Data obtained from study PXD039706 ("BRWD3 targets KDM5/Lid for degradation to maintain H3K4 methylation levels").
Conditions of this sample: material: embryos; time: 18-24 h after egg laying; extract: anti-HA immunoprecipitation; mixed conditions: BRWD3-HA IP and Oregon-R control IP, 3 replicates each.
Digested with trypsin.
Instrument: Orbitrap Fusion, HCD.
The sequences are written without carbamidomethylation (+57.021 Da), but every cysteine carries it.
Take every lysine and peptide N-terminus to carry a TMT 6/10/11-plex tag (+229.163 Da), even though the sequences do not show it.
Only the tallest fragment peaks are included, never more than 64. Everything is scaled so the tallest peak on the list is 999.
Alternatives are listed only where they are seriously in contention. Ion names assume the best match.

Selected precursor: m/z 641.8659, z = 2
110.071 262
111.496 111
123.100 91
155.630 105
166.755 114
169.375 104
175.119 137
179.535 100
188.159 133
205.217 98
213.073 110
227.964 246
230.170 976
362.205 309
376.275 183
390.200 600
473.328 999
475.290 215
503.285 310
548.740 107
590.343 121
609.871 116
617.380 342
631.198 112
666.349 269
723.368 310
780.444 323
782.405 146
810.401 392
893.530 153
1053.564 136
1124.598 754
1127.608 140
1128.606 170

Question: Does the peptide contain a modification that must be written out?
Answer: The answer is no.

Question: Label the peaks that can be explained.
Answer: {"376.275": "y1", "473.328": "y2", "617.380": "y4", "780.444": "y5", "893.530": "y6", "390.200": "b1", "503.285": "b2", "666.349": "b3", "723.368": "b4", "810.401": "b5", "362.205": "a1", "475.290": "a2", "782.405": "a5", "230.170": "whole tag"}

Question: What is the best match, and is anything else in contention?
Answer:
1. CLYGSPK | 99%

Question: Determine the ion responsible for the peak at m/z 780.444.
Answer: m/z 780.444 represents y5, namely the last 5 residues (YGSPK), charge 1+.